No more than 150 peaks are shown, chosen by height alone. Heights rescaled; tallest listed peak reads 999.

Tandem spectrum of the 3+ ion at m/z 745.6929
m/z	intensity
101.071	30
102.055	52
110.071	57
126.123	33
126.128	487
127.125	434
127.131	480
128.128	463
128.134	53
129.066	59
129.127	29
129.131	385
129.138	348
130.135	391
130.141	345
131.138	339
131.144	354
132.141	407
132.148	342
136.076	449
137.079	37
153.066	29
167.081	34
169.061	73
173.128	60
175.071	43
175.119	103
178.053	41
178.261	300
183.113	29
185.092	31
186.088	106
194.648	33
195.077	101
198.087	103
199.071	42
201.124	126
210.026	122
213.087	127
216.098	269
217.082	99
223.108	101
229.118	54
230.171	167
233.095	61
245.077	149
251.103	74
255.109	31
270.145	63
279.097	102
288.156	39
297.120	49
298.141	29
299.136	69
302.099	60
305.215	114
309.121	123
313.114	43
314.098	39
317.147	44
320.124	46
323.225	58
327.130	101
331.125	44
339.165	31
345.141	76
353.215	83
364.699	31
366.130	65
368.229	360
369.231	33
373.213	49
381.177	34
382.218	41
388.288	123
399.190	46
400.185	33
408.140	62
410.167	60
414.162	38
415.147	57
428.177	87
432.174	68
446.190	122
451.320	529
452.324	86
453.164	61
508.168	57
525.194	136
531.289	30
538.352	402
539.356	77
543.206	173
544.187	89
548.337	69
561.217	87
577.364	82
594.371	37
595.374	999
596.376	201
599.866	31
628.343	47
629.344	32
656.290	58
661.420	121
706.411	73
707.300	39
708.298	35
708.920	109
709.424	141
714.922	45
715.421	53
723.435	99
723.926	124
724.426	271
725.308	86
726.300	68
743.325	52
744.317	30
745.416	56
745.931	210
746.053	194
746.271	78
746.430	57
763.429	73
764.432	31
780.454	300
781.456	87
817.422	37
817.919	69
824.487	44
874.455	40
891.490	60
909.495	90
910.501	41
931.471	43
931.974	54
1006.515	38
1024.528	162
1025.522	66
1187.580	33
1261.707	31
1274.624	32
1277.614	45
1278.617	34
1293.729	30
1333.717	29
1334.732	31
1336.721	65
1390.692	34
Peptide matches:
1) [Acetyl]-STNTDLSLSSYDEGQGSK[TMTpro] (99%)
Calculated monoisotopic mass: 2234.0511 Da
Precursor mass error: +2.6 ppm
Cleavages seen: 12 of 17
Protein's organism: Mus musculus
Fragment assignments: 595.374 (y3) | 451.320 (y1) | 126.128 (reporter) | 127.131 (reporter) | 128.128 (reporter) | 136.076 (Imm-Y) | 127.125 (reporter) | 132.141 (reporter) | 538.352 (y2) | 130.135 (reporter) | 129.131 (reporter) | 131.144 (reporter) | 129.138 (reporter) | 130.141 (reporter) | 132.148 (reporter) | 131.138 (reporter) | 780.454 (y5) | 216.098 (TN internal) | 596.376 (y3 13C) | 543.206 (b5-H2O) | 1024.528 (y7) | 245.077 (DE internal) | 213.087 (b2-H2O) | 201.124 (LS internal) | 446.190 (b4) | 305.215 (tag ion) | 186.088 (GQ internal) | 198.087 (TN-H2O internal) | 279.097 (YD internal) | 223.108 (SY-CO internal) | 327.130 (b3-H2O) | 217.082 (TD internal) | 723.435 (y4) | 909.495 (y6) | 544.187 (b5-NH3) | 781.456 (y5 13C) | 428.177 (b4-H2O) | 561.217 (b5) | 452.324 (y1 13C) | 353.215 (y4-H2O^2) | 577.364 (y3-H2O) | 539.356 (y2 13C) | 345.141 (b3) | 251.103 (SY internal) | 706.411 (y4-NH3) | 763.429 (y5-NH3) | 432.174 (TNTD internal) | 366.130 (SYD internal) | 270.145 (SLS-H2O internal) | 408.140 (YDE internal) | 453.164 (SSYD internal) | 233.095 (SY-H2O internal) | 173.128 (LS-CO internal) | 891.490 (y6-H2O) | 302.099 (DEG internal) | 656.290 (b6-H2O) | 229.118 (DL internal) | 128.134 (reporter) | 102.055 (a1) | 743.325 (b7-H2O) | 317.147 (a3) | 331.125 (NTD internal) | 175.071 (SS internal) | 313.114 (NTD-H2O internal) | 199.071 (TD-H2O internal) | 382.218 (y5-NH3^2) | 910.501 (y6 13C) | 288.156 (SLS internal) | 1006.515 (y7-H2O) | 137.079 (Imm-Y 13C) | 126.123 (reporter) | 1187.580 (y8) | 1274.624 (y9) | 764.432 (y5-NH3 13C) | 101.071 (Imm-Q) | 129.127 (reporter) | 183.113 (LS-H2O internal)

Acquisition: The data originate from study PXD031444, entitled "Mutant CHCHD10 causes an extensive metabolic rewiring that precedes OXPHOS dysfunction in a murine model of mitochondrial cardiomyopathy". Sample: Mus musculus. Heart tissue was minced, homogenized and lysed in 9 M urea, 50 mM Tris pH 8 with phosphatase and protease inhibitors. LC-MS/MS was run on an Orbitrap Fusion Lumos. Conditions of this sample: material: heart. Protease: trypsin. Run on Orbitrap Fusion Lumos, fragmented with HCD.